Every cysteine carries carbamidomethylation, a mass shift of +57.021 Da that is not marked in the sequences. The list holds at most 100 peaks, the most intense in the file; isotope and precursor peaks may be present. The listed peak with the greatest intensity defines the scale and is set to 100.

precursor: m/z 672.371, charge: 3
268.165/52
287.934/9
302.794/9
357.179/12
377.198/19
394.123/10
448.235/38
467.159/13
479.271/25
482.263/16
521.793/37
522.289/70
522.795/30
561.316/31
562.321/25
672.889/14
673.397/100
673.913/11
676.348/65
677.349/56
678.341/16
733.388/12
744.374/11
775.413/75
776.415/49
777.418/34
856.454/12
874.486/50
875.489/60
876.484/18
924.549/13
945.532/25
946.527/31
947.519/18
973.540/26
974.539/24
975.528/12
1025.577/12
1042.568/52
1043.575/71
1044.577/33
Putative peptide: VLLQDFTGVPAVVDLAAMR (prob. 90%)
Formula: C91H151N23O26S
Calculated mass: 2014.0921 Da
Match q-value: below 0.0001
Order not shown by the fragments: V1-V9, A17-R19
Ion assignments:
- int. VPA, 268.165
- int. LQD, 357.179
- y3, 377.198
- y4, 448.235
- int. PAVVD, 482.263
- y10++, 521.793
- y5, 561.316
- y6, 676.348
- y6 M+1, 677.349
- y7, 775.413
- y7 M+1, 776.415
- y7 M+2, 777.418
- b8-H2O, 856.454
- y8, 874.486
- y9, 945.532
- b9, 973.540
- b9 M+1, 974.539
- y10, 1042.568

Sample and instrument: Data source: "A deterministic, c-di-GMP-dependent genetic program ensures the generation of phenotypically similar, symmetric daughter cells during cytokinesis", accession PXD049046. Taxonomy: Myxococcus xanthus. Experimental condition: material: cells; treatment: biotin 100 µM and cephalexin 35 µg/ml; time: 4 h; medium: 1% CTT liquid medium; extract: streptavidin enrichment of biotinylated proteins, on-bead tryptic digest. Cleavage enzyme: trypsin. Data were collected with HCD fragmentation on Orbitrap Exploris 480.